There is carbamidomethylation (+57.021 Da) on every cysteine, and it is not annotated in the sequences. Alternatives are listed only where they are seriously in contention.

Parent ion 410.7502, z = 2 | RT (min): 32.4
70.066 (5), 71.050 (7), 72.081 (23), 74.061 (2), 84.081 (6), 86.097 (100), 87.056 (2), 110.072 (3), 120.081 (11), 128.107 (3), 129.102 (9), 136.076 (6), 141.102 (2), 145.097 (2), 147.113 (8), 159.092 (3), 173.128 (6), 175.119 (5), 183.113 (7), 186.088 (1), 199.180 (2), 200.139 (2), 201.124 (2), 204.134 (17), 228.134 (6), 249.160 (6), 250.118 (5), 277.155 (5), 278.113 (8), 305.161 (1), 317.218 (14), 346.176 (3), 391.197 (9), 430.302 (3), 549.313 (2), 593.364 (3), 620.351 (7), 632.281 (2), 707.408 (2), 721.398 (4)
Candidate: INYIIGK (high, 99%)
Mods: none
Molecular formula: C39H65N9O10
Monoisotopic mass: 819.4854 Da
Precursor error: +0.5 ppm
Intensity explained: 67%
Cleavages seen: 6 of 6
Measured neutral mass: 819.486 Da
Residues whose order the peaks leave open: none
Peak identities: imm(K-NH3) 84.081; imm(L/I) 86.097; imm(N) 87.056; y1-H2O 129.102; imm(Y) 136.076; y1 147.113; a2 200.139; y2 204.134; b2 228.134; internal-YI-CO 249.160; internal-NY-CO 250.118; internal-YI 277.155; internal-NY 278.113; y3 317.218; b3 391.197; y4 430.302; y5 593.364; y6 707.408

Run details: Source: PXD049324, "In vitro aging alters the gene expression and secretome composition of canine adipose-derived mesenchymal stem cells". Source organism: Canis lupus familiaris. Sample details: strain: adipose-derived mesenchymal stem cells; material: secretome (conditioned culture medium); health: healthy donor; medium: serum-free DMEM low glucose, 48 h; extract: TCA/deoxycholate protein precipitation, trypsin digest. The sample was digested using trypsin. Which instrument? Q Exactive Plus.